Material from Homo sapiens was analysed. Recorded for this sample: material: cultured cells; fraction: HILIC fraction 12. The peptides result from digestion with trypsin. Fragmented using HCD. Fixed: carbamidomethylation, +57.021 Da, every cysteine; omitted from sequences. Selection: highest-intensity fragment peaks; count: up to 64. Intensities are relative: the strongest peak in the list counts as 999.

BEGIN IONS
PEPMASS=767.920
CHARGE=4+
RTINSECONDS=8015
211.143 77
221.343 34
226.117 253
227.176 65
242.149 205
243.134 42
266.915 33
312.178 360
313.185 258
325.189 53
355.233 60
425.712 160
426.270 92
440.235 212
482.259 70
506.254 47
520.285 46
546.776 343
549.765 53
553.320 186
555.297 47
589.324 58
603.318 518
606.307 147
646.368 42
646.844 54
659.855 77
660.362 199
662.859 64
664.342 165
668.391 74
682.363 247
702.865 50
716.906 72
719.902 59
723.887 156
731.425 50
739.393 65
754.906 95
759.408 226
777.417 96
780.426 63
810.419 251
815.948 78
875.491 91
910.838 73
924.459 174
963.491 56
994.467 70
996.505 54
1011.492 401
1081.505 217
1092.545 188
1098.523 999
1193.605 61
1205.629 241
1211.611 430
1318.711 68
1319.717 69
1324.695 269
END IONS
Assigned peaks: y2 = 312.178, y3 = 440.235, y4 = 553.320, y5 = 682.363, y6 = 810.419, y7 = 924.459, y8 = 1011.492, y8++ = 506.254, y9 = 1098.523, y9++ = 549.765, y10 = 1211.611, y10++ = 606.307, y11 = 1324.695, y11++ = 662.859, y13++ = 754.906, y15++ = 875.491, b2 = 211.143, b7 = 777.417, b8 = 963.491, b8++ = 482.259, b10 = 1205.629, b10++ = 603.318, b11 = 1318.711, b11++ = 659.855, b13++ = 780.426, b14++ = 815.948, y5-H2O = 664.342, y8-NH3 = 994.467, y9-NH3 = 1081.505, y10-H2O = 1193.605, b7-H2O = 759.408, int PQ = 226.117, int IL = 227.176, int LQ = 242.149, int LE = 243.134, int LQA = 313.185, int PQV = 325.189, int ILQ = 355.233, int ILQA = 426.270, b11++ 13C = 660.362, b11 13C = 1319.717
Match: IPQVTTHWLEILQALLLSSNQELQHR isolated at M+1
ID confidence: 90%
Competing matches: none in contention
Modified residues: none; Chemical formula: C138H223N39O40; Theoretical neutral mass: 3066.6615 Da; Share of listed intensity explained: 82%; Bond coverage: 17 of 25; Protein: Protein unc-45 homolog A (UNC45A, Q9H3U1); Measured neutral mass: 3067.651 Da (M+1 peak); Order not shown by the fragments: I1-P2, Q3-H7, L9-E10, L12-Q13, H25-R26